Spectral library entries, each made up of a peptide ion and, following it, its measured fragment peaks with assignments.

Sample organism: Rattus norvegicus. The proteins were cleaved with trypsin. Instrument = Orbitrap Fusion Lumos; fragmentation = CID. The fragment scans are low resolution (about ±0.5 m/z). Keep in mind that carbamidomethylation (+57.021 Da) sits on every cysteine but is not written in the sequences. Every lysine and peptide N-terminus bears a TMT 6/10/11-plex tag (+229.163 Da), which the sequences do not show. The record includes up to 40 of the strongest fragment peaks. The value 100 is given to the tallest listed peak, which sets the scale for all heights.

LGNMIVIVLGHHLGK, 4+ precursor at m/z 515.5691
{342.27, 6} <y4^2+>
{364.01, 6} <y8^3+>
{379.82, 32}
{401.70, 25} <y9^3+ or y5-H2O^2+>
{410.82, 10} <y5^2+>
{421.82, 9}
{429.36, 43}
{430.35, 4}
{433.26, 12} <y2>
{434.78, 35} <y10^3+>
{439.25, 56} <y6^2+>
{439.87, 17}
{472.46, 9} <y11^3+>
{485.93, 37} <b7^2+>
{486.85, 6}
{495.93, 73} <y7^2+>
{496.88, 6}
{534.05, 4}
{535.43, 34} <b8^2+>
{536.50, 4}
{543.22, 6}
{545.51, 100} <y8^2+>
{546.46, 10}
{592.07, 5} <b9^2+>
{601.84, 82} <y9^2+>
{602.45, 50}
{645.28, 55} <b4>
{646.27, 17} <b4 M+1>
{647.26, 4}
{651.37, 96} <y10^2+>
{652.04, 74}
{683.36, 4} <y4>
{708.11, 6} <y11^2+>
{757.54, 10} <b12^2+>
{758.41, 37} <b5>
{759.35, 13} <b5 M+1>
{857.53, 28} <b6>
{858.46, 9} <b6 M+1>
{859.47, 4}
{970.58, 6} <b7>
Conf.: 0.99

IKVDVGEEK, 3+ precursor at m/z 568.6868
{230.21, 5}
{330.17, 5}
{350.68, 4} <b2^2+>
{376.27, 7} <y1>
{386.33, 3}
{400.26, 4} <b3^2+>
{409.05, 3}
{457.75, 100} <b4^2+>
{458.35, 19}
{505.35, 6} <y2>
{507.42, 12} <b5^2+>
{536.07, 5} <b6^2+>
{547.71, 4}
{553.66, 2}
{556.74, 2}
{559.49, 3}
{562.71, 10} <parent-H2O^3+>
{586.48, 2}
{600.49, 8} <b7^2+>
{659.39, 5}
{664.83, 5} <b8^2+>
{674.08, 4}
{681.61, 7} <y8^2+>
{691.33, 8} <y4>
{692.28, 2} <y4 M+1>
{737.83, 5}
{738.49, 3}
{742.00, 5}
{756.44, 4}
{764.97, 10}
{772.77, 4}
{773.40, 45} <y5-NH3>
{774.05, 38}
{775.52, 3}
{789.53, 2}
{790.44, 38} <y5>
{791.37, 9} <y5 M+1>
{905.47, 3} <y6>
{914.60, 2} <b4>
{1046.55, 3}
Conf.: 0.99

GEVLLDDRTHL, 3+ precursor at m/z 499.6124
{241.59, 9}
{263.65, 16} <y4^2+>
{321.27, 75} <y5^2+>
{376.11, 9}
{378.68, 11} <y6^2+>
{413.81, 8}
{416.18, 10} <b2>
{435.13, 20} <y7^2+>
{435.82, 8}
{441.46, 19}
{446.60, 58}
{450.07, 11}
{455.97, 56} <b10^3+>
{462.01, 74}
{471.26, 8}
{472.29, 11}
{477.35, 14} <b7-H2O^2+>
{478.58, 10}
{481.34, 25}
{482.03, 9}
{482.96, 35}
{485.05, 14}
{490.44, 62}
{491.28, 9}
{493.63, 48} <parent-H2O^3+>
{510.27, 9}
{515.33, 41} <b3>
{516.23, 7} <b3 M+1>
{597.31, 9}
{614.85, 28} <b9^2+>
{628.32, 65} <b4>
{629.25, 13} <b4 M+1>
{641.38, 13} <y5>
{661.40, 9}
{683.55, 100} <b10^2+>
{692.52, 26}
{756.33, 44} <y6>
{856.49, 39} <b6>
{869.45, 20} <y7>
{971.42, 11} <b7>
Conf.: 0.99

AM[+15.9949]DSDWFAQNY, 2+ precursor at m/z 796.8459
{407.14, 10} <y3-NH3>
{433.19, 6}
{495.23, 6} <y4>
{549.83, 14}
{563.24, 6} <b3>
{585.35, 20}
{642.27, 14} <y5>
{649.27, 13}
{657.59, 5}
{664.63, 8}
{692.34, 5}
{697.74, 10}
{706.50, 100}
{714.37, 9}
{725.05, 5}
{735.61, 5}
{744.03, 6}
{746.90, 6}
{751.91, 7}
{753.02, 8}
{760.79, 9}
{765.04, 11}
{765.77, 6}
{770.63, 11}
{772.84, 15}
{774.14, 20}
{775.33, 10}
{778.82, 10}
{779.73, 8}
{782.40, 5}
{784.78, 13}
{787.85, 42} <parent-H2O^2+>
{892.66, 5}
{924.19, 6}
{936.13, 6}
{951.44, 37} <b6>
{1098.46, 42} <b7>
{1169.50, 39} <b8>
{1297.57, 32} <b9>
{1298.50, 5} <b9 M+1>
Conf.: 0.99